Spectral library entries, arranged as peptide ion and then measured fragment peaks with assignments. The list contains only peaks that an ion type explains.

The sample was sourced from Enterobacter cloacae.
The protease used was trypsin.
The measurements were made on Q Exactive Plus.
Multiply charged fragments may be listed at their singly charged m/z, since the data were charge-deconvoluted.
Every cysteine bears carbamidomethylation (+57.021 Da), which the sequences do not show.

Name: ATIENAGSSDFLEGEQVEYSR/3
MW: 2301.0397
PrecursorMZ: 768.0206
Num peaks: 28
175.119 151 y1
186.088 59 NA internal
187.072 73 EG internal
187.145 142 TI-28 internal
197.129 100 TI-18 internal
215.140 122 TI internal
243.109 69 NAG internal
243.134 112 IE internal
262.153 136 y2
268.167 85 b3-18
315.132 82 ENA internal
357.177 57 IEN internal
425.216 298 y3
554.258 521 y4
583.274 87 b6-17
600.300 91 b6
653.329 371 y5
763.378 117 y6-18
764.366 92 y6-17
781.386 314 y6
910.429 214 y7
946.413 220 b10
967.450 999 y8
1076.453 59 b11-17
1078.480 188 y9-18
1093.478 62 b11
1096.493 739 y9
1209.573 165 y10
Match probability: 0.99

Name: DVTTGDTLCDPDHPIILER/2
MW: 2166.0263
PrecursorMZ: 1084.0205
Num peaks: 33
175.120 99 y1
187.108 63 a2
215.103 63 b2
274.103 30 TGD internal
298.139 30 b3-18
304.162 60 y2
316.151 49 b3
375.151 87 TTGD internal
399.187 57 b4-18
417.246 148 y3
456.210 29 b5-18
530.332 102 y4
672.283 61 b7-18
690.294 85 b7
740.467 552 y6
785.368 53 b8-18
803.373 38 b8
877.527 484 y7
1078.447 52 b10
1089.607 932 y9
1204.634 149 y10
1347.632 25 y11-17
1364.663 364 y11
1399.578 50 a13
1427.572 140 b13
1477.751 160 y12
1578.795 231 y13
1693.821 43 y14
1750.848 100 y15
1851.891 169 y16
1934.931 25 y17-18
1952.940 165 y17
2167.034 999 p
Match probability: 0.99

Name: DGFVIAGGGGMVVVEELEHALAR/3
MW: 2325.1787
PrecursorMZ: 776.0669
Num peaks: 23
175.119 98 y1
246.156 55 y2
292.130 55 a3
304.166 60 GFV internal
320.125 970 b3
359.240 73 y3
391.200 71 a4
419.193 393 b4
430.279 94 y4
532.279 73 b5
567.338 188 y5
696.379 171 y6
809.465 148 y7
938.507 242 y8
1067.550 640 y9
1166.618 942 y10
1265.686 999 y11
1364.755 458 y12
1609.837 79 y15
1666.859 141 y16
1723.882 533 y17
1794.917 677 y18
1908.001 364 y19
Match probability: 0.99

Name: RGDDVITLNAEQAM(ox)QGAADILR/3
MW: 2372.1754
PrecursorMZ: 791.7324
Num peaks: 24
175.120 536 y1
215.140 201 IT internal
401.289 223 y3
516.317 182 y4
543.257 221 b5
587.356 199 y5
656.339 804 b6
692.350 172 b13(2+)
715.413 999 y7
739.378 186 b7-18
757.385 523 b7
826.442 365 y8-17
843.468 605 y8
852.462 199 b8-18
870.470 348 b8
926.506 158 y9-64
984.510 303 b9
990.509 558 y9
997.550 208 y10-64
998.545 223 y10-64 iso1
1055.555 423 b10
1061.540 442 y10
1184.593 536 b11
1312.652 277 b12
Match probability: 0.99